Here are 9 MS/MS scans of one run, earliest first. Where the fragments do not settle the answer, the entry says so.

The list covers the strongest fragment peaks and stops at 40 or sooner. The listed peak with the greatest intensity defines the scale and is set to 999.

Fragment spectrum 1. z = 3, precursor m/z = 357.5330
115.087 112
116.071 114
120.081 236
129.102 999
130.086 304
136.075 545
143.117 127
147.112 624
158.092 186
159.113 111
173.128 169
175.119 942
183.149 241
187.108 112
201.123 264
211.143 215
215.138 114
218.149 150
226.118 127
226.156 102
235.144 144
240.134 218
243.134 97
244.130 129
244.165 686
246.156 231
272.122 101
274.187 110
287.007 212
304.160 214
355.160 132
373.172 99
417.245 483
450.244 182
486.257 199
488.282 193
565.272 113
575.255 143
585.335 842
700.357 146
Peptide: IEKDPALER - secure
Modified residues: none
Peptide ends: one end was not made by the enzyme
Residues whose order the peaks leave open: I1-E2
Fragment ions:
- 175.12: y1+
- 304.16: y2+
- 417.25: y3+
- 488.28: y4+
- 585.34: y5+
- 700.36: y6+
- 243.13: b2+
- 486.26: b4+
- 158.09: y1-NH3+
- 215.14: a2+
- 355.16: int EKD-H2O
- 373.17: int EKD

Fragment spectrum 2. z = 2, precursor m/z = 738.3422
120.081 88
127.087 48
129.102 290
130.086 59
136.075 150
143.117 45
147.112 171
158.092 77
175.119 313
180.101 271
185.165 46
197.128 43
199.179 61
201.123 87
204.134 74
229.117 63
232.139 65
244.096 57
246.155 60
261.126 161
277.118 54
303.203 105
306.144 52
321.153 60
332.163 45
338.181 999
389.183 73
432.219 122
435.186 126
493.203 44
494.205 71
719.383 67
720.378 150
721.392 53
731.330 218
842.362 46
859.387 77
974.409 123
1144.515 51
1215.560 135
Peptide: IM[+15.9949]AGLDQPSN[+0.9840]GEAR - secure
Modified residues: oxidation on M2 and deamidation on N10
Residues whose order the peaks leave open: I1-M2, P8-N10, G11-E12
Fragment ions:
- 175.12: y1+
- 246.16: y2+
- 432.22: y4+
- 731.33: y7+
- 859.39: y8+
- 974.41: y9+
- 1144.52: y11+
- 1215.56: y12+
- 261.13: b2+
- 332.16: b3+
- 389.18: b4+
- 158.09: y1-NH3+
- 842.36: y8-NH3+
- 197.13: b2-CH4SO+

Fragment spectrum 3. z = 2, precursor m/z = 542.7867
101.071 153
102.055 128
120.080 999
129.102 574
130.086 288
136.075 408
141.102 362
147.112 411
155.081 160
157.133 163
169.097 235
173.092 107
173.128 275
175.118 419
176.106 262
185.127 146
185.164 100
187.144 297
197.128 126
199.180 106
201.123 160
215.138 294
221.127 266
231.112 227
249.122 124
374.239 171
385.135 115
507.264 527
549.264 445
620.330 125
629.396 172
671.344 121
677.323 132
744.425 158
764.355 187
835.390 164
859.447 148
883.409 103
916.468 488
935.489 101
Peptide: APGN[+0.9840]DAAIGGLK - secure
Modified residues: deamidation on N4
Residues whose order the peaks leave open: A6-I8, G9-L11
Fragment ions:
- 147.11: y1+
- 374.24: y4+
- 629.40: y7+
- 744.43: y8+
- 859.45: y9+
- 916.47: y10+
- 507.26: y11++
- 169.10: b2+
- 129.10: y1-H2O+
- 130.09: y1-NH3+
- 141.10: a2+
- 385.14: int PGN[+0.9840]D

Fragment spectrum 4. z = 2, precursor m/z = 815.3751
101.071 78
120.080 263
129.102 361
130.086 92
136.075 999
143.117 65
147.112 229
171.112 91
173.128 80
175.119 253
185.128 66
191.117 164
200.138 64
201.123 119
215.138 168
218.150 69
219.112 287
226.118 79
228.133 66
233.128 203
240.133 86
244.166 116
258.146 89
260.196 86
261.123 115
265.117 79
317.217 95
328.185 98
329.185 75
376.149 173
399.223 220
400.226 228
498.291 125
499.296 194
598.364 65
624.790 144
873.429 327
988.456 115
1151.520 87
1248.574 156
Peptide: FAYPYDPNETTSPK - secure
Modified residues: none
Residues whose order the peaks leave open: F1-A2, P7-S12
Fragment ions:
- 147.11: y1+
- 244.17: y2+
- 873.43: y8+
- 988.46: y9+
- 1151.52: y10+
- 1248.57: y11+
- 624.79: y11++
- 219.11: b2+
- 129.10: y1-H2O+
- 130.09: y1-NH3+
- 191.12: a2+
- 233.13: int YP-CO
- 261.12: int YP
- 376.15: int PYD
- 120.08: imm(F)
- 136.08: imm(Y)

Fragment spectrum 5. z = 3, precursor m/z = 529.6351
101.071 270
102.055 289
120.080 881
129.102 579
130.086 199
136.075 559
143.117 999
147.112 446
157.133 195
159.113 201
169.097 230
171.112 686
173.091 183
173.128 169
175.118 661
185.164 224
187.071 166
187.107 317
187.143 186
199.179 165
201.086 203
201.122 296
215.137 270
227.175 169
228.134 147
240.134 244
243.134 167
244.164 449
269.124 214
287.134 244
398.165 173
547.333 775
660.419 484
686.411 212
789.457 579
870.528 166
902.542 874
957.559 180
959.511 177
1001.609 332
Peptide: GEIAAGSVLATITDIR - uncertain
Fragment ions:
- 175.12: y1+
- 789.46: y7+
- 902.54: y8+
- 1001.61: y9+
- 187.07: b2+
- 102.06: imm(E)

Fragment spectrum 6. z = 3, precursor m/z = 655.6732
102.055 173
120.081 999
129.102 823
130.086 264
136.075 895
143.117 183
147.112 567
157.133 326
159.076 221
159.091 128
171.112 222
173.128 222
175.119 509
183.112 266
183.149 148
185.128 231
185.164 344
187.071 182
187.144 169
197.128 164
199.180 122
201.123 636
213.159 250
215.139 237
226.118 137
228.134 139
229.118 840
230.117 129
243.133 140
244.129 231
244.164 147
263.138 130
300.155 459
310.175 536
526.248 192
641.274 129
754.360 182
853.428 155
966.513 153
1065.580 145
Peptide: IDALN[+0.9840]EN[+0.9840]KVLVLDTDYK - probable
Modified residues: deamidation on N5 and deamidation on N7
Residues whose order the peaks leave open: I1-D2, L4-K8, T14-D15
Fragment ions:
- 147.11: y1+
- 310.18: y2+
- 526.25: y4+
- 641.27: y5+
- 754.36: y6+
- 853.43: y7+
- 966.51: y8+
- 1065.58: y9+
- 229.12: b2+
- 300.16: b3+
- 129.10: y1-H2O+
- 130.09: y1-NH3+
- 201.12: a2+
- 157.13: int AL-CO
- 159.08: int DA-CO
- 185.13: int AL
- 185.16: int VL-CO
- 187.07: int DA
- 213.16: int VL
- 244.13: int N[+0.9840]K
- 102.06: imm(E)
- 136.08: imm(Y)

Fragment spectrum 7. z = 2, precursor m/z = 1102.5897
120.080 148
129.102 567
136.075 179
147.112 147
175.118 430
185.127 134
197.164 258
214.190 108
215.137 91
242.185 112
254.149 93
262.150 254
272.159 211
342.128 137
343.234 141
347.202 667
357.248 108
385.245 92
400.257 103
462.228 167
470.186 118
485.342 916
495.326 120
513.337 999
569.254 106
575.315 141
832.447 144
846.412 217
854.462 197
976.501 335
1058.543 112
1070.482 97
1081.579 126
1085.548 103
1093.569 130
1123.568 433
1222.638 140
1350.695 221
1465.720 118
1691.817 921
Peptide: KITGLPDN[+0.9840]QIFGSGTVLDTAR - favoured; or KITGLPDNQ[+0.9840]IFGSGTVLDTAR - outside chance
The fragments leave the site open.
Fragment ions (top candidate):
- 175.12: y1+
- 347.20: y3+
- 462.23: y4+
- 575.32: y5+
- 832.45: y8+
- 976.50: y10+
- 1123.57: y11+
- 1691.82: y16+
- 846.41: y16++
- 242.19: b2+
- 343.23: b3+
- 400.26: b4+
- 513.34: b5+
- 1081.58: b10+
- 495.33: b5-H2O+
- 214.19: a2+
- 485.34: a5+
- 1093.57: p-H2O++
- 215.14: int IT
- 254.15: int ITG-H2O
- 272.16: int ITG
- 385.25: int ITGL
- 569.25: int PDN[+0.9840]QI
- 120.08: imm(F)

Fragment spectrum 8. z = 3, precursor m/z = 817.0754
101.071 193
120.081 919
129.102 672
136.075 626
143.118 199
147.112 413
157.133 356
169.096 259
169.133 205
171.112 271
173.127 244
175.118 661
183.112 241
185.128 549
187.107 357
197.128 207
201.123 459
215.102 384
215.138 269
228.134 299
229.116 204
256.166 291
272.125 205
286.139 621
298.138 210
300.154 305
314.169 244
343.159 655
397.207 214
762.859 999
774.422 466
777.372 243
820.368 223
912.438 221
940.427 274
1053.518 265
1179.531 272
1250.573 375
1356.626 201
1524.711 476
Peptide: DVTVEGSNEFAPVQNLTGSAVGQK picked at isotope +2 - outside chance
Fragment ions:
- 147.11: y1+
- 215.10: b2+
- 129.10: y1-H2O+
- 298.14: b3-H2O+
- 397.21: b4-H2O+
- 187.11: a2+
- 101.07: imm(Q)
- 120.08: imm(F)

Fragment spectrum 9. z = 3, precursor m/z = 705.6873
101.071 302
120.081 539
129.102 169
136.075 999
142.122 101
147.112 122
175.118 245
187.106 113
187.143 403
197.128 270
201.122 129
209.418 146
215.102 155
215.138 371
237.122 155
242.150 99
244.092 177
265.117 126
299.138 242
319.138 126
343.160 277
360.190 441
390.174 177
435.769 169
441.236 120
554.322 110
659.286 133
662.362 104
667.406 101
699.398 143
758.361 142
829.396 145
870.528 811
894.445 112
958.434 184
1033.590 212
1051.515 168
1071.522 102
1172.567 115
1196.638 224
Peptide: VN[+0.9840]QIGSLTETLEAVEM[+15.9949]AHR - probable
Modified residues: deamidation on N2 and oxidation on M16
Residues whose order the peaks leave open: V1-N2, I4-E9, E15-H18
Fragment ions:
- 175.12: y1+
- 659.29: y5+
- 758.36: y6+
- 829.40: y7+
- 958.43: y8+
- 1071.52: y9+
- 1172.57: y10+
- 215.10: b2+
- 343.16: b3+
- 894.45: y8-CH4SO+
- 187.11: a2+
- 101.07: imm(Q)

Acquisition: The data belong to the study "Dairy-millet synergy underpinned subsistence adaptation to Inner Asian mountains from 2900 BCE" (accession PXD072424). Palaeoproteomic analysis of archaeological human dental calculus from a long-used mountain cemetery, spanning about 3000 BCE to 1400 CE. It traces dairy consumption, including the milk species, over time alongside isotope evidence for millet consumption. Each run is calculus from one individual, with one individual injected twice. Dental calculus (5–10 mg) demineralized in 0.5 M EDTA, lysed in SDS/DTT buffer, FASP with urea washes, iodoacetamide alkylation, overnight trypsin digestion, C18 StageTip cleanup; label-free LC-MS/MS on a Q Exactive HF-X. Conditions of this sample: organism: Homo sapiens; material: dental calculus; extract: EDTA demineralization, FASP tryptic digest. Digestion: trypsin.